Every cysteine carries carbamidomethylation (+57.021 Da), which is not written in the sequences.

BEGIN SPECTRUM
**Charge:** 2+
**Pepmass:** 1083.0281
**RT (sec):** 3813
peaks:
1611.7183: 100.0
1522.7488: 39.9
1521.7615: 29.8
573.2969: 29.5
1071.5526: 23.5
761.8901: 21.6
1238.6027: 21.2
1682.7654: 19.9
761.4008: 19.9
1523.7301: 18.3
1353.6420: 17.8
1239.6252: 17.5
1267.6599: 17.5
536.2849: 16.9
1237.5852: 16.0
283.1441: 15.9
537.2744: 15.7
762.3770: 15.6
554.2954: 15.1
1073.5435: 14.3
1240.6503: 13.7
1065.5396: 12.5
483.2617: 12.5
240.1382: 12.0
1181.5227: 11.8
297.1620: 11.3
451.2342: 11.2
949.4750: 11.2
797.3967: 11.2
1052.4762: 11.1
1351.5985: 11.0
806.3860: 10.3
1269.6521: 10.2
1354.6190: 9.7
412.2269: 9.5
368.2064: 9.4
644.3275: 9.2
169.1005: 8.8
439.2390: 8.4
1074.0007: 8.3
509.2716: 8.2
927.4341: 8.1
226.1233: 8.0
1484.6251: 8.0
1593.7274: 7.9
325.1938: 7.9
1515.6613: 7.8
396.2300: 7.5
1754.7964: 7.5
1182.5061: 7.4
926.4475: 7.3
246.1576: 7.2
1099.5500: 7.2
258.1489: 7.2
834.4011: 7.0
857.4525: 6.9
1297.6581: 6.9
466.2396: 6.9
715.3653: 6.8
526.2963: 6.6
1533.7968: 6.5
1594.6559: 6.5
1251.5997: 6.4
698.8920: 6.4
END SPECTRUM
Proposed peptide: SPLNAAPYGIESMSQDTEVR, fairly confident, 90%
Error: +14.3 ppm | Matched intensity: 34% | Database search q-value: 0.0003 | Protein: Tyrosine-protein phosphatase non-receptor type 1 (PTPN1, P18031) | Location: 352-371 | Specificity: one end was not made by the enzyme
Peak assignments: int AAP = 240.1382, int PLNA = 396.2300, b4 = 412.2269, b5-NH3 = 466.2396, b5 = 483.2617, b6-H2O = 536.2849, b6-NH3 = 537.2744, b6 = 554.2954, b8-NH3 = 797.3967, y14++ = 806.3860, y7 = 834.4011, y9 = 1052.4762, precursor-H2O++ = 1074.0007, y10 = 1181.5227, y12 = 1351.5985, y14-H2O = 1593.7274, y14 = 1611.7183, y15 = 1682.7654

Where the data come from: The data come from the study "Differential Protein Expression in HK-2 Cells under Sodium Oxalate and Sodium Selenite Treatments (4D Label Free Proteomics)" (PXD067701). The sample was sourced from Homo sapiens. Protein digestion was performed with trypsin. Peptides were fragmented with HCD and the spectra were recorded on Q Exactive.